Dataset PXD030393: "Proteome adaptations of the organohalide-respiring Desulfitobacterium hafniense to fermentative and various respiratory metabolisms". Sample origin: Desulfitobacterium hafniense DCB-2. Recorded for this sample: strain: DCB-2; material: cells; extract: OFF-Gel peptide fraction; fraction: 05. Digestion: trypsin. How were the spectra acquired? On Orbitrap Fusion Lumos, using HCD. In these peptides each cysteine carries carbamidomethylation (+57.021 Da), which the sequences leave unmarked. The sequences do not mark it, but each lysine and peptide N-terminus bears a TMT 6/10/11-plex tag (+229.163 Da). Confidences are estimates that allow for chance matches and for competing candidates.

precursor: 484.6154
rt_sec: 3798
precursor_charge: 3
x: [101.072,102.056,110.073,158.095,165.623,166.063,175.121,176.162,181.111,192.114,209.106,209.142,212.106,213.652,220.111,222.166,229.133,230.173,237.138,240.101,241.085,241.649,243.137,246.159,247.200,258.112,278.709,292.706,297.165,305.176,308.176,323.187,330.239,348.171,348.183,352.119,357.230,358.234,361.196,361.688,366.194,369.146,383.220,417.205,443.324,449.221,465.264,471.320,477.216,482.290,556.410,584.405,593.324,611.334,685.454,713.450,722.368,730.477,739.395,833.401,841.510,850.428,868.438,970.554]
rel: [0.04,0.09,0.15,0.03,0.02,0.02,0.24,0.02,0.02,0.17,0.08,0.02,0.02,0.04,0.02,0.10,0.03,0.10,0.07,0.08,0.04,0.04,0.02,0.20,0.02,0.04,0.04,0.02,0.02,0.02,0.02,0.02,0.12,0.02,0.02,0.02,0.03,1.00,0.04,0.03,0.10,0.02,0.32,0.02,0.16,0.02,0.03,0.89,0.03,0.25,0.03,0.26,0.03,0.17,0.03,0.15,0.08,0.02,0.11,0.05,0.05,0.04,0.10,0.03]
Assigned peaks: 175.121 -> y1 | 246.159 -> y2 | 383.220 -> y3 | 192.114 -> y3²⁺ | 482.290 -> y4 | 241.649 -> y4²⁺ | 611.334 -> y5 | 739.395 -> y6 | 868.438 -> y7 | 358.234 -> b1 | 471.320 -> b2 | 584.405 -> b3 | 713.450 -> b4 | 841.510 -> b5 | 970.554 -> b6 | 158.095 -> y1-NH3 | 229.133 -> y2-NH3 | 366.194 -> y3-NH3 | 465.264 -> y4-NH3 | 593.324 -> y5-H2O | 297.165 -> y5-H2O²⁺ | 722.368 -> y6-NH3 | 361.196 -> y6-H2O²⁺ | 361.688 -> y6-NH3²⁺ | 850.428 -> y7-H2O | 330.239 -> a1 | 443.324 -> a2 | 556.410 -> a3 | 685.454 -> a4 | 181.111 -> int HA-CO | 209.106 -> int HA | 209.142 -> int VH-CO | 237.138 -> int VH | 240.101 -> int EQ-H2O | 243.137 -> int IE | 258.112 -> int EQ | 308.176 -> int VHA | 101.072 -> imm Q | 102.056 -> imm E | 110.073 -> imm H | 230.173 -> tag ion
Ranking:
#1 QIIEQEVHAR (prob. 99%)
PTMs: only the fixed ones; Molecular formula: C60[13C]4H107N18[15N]O19; Intensity explained: 89%; Cleavages seen: 9 of 9; Residues whose order the peaks leave open: none